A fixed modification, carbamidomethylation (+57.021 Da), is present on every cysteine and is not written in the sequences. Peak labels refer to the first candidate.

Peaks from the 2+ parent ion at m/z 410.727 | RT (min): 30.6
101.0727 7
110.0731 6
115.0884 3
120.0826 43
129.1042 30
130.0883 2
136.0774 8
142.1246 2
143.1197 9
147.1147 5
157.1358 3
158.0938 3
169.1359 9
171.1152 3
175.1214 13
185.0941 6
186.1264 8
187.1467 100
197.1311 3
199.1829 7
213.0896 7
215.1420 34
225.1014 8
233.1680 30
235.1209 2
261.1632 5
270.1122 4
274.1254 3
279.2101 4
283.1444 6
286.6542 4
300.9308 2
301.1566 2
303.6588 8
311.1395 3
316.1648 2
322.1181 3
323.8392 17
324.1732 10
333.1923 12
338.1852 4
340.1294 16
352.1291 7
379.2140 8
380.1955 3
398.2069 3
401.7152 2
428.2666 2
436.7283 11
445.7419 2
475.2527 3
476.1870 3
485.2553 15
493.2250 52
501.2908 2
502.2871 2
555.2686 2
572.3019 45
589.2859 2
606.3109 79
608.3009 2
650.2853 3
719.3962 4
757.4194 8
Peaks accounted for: a2+ 187.1467, y5+ 606.3109, y4+ 493.2250, b2+ 215.1420, y1+ 175.1214, y3+ 333.1923, y5++ 303.6588, y6+ 719.3962, b2-H2O+ 197.1311, IC internal 274.1254, y1-NH3+ 158.0938, y3-NH3+ 316.1648, y5-NH3+ 589.2859
Putative peptide: TLICGTR - 0.99
Formula: C33H61N11O11S
Calculated mass: 819.4273 Da
Share of listed intensity explained: 44%
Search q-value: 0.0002
Protein match: UDP-glucose 4-epimerase (RAK27_08190, A0AAW9JPQ5)
Protein positions: 157-163
Measured neutral mass: 819.439 Da
Residues the ladder does not order: G5-T6

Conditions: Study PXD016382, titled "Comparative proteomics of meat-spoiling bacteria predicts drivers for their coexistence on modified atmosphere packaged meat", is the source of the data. Experimental condition: material: bacterial cells; medium: meat simulation medium; time: exponential growth phase. Digested with trypsin. Spectra were recorded on Q Exactive HF-X using HCD fragmentation.